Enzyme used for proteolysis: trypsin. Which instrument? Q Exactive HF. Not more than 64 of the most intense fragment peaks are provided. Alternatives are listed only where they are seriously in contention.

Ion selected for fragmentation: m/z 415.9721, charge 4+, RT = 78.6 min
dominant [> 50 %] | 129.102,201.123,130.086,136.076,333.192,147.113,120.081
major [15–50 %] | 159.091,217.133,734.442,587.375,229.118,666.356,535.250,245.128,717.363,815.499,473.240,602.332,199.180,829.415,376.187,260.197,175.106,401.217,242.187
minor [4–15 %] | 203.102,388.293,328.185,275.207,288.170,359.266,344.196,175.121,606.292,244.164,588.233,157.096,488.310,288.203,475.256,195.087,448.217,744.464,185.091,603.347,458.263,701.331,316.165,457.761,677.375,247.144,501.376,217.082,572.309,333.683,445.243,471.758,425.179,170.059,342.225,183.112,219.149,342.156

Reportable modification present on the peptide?
No, there is none to report.

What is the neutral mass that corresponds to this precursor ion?
Computed: 1659.859 Da. Method: (m/z − 1.00728) × 4.

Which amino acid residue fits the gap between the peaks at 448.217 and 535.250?
A gap of 87.033 fits serine (S), residue mass 87.032.

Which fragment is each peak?
147.113 = y1 +K, 333.192 = y2 +W, 448.217 = y3 +D, 535.250 = y4 +S, 606.292 = y5 +A, 242.187 = b2 +LK, 666.356 = b6, 333.683 = b6 2+, 829.415 = b7 +Y, 471.758 = b8 2+ +I, 129.102 = y1-H2O, 130.086 = y1-NH3, 316.165 = y2-NH3, 701.331 = y12-H2O 2+, 425.179 = internal TEGH, 136.076 = immonium Y, 159.091 = immonium W

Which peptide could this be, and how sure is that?
LKTEGHYIIASDWK (confidence 0.99)
Likely interfering peptide: TTDIANEILKK, charge 3, m/z 415.91; its peaks: 203.102 = b2, 275.207 = y2, 388.293 = y3, 501.376 = y4, 744.464 = y6, 815.499 = y7